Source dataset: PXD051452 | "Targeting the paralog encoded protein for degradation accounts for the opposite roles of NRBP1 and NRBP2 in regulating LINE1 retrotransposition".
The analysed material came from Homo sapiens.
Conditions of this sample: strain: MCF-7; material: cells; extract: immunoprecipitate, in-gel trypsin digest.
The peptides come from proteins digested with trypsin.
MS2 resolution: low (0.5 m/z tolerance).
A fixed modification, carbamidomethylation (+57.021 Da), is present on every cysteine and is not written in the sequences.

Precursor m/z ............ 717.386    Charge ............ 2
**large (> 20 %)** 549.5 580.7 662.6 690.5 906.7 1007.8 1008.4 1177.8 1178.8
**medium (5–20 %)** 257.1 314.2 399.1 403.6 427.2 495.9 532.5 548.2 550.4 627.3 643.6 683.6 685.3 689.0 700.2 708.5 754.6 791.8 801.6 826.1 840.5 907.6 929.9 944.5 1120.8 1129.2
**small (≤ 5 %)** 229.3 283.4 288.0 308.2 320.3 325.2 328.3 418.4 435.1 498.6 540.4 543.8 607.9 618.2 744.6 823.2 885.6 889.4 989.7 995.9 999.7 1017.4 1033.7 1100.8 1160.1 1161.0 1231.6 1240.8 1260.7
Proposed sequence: LE(+14.02)GLTDEINFLR (confidence 0.90)
Molecular formula: C64H104N16O21 | Theoretical neutral mass: 1432.7562 Da | Backbone bonds with an ion: 8 of 11 | Protein match: Keratin, type II cytoskeletal 8 (KRT8, P05787) | Taxon: Homo sapiens | Measured neutral mass: 1432.757 Da | Residues whose order the peaks leave open: L1-E2, F10-R12
Fragment annotation:
- y(4), 549.5
- y(5), 662.6
- y(6), 791.8
- y(7), 906.7
- y(8), 1007.8
- y(9), 1120.8
- y(10), 1177.8
- b(2), 257.1
- b(3), 314.2
- b(4), 427.2
- b(6), 643.6
- b(8), 885.6
- b(9), 999.7
- y(3)-NH3, 418.4
- y(4)-NH3, 532.5
- y(8)-H2O, 989.7
- y(10)-H2O(2+), 580.7
- b(7)-H2O, 754.6
- a(2), 229.3
- a(7), 744.6
- p-H2O(2+), 708.5
- y(7) M+1, 907.6
- y(10) M+1, 1178.8